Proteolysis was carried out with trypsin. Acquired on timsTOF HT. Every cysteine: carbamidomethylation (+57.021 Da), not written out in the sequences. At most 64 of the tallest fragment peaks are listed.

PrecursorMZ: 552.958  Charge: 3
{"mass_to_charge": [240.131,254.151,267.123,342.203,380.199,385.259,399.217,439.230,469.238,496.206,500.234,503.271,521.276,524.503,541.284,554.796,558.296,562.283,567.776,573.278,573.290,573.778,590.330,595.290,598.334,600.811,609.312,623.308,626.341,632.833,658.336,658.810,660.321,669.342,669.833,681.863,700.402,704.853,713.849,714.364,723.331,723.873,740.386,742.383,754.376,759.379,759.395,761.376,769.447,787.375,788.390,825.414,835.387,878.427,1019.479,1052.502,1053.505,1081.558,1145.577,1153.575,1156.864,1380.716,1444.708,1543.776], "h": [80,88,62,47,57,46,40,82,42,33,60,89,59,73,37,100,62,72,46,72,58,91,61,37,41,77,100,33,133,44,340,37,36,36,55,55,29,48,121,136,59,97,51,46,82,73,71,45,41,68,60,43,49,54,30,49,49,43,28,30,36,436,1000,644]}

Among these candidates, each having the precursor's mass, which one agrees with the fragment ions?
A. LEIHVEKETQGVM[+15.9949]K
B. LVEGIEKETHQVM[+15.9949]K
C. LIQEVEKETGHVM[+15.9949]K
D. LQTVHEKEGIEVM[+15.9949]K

B fits best.

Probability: 0.99
Interpreted peaks: y4 (521.276); y5 +H (658.336); y6 +T (759.379); y6^2 (380.199); y9 +EKE (1145.577); y9^2 (573.290); y11^3 +GI (439.230); y12 +E (1444.708); y13 +V (1543.776); b3 +LVE (342.203); b4 +G (399.217); b7 +IEK (769.447); b11^2 (632.833); y9-CH4SO^2 (541.284); y12-CH4SO (1380.716); y12-H2O^2 (713.849)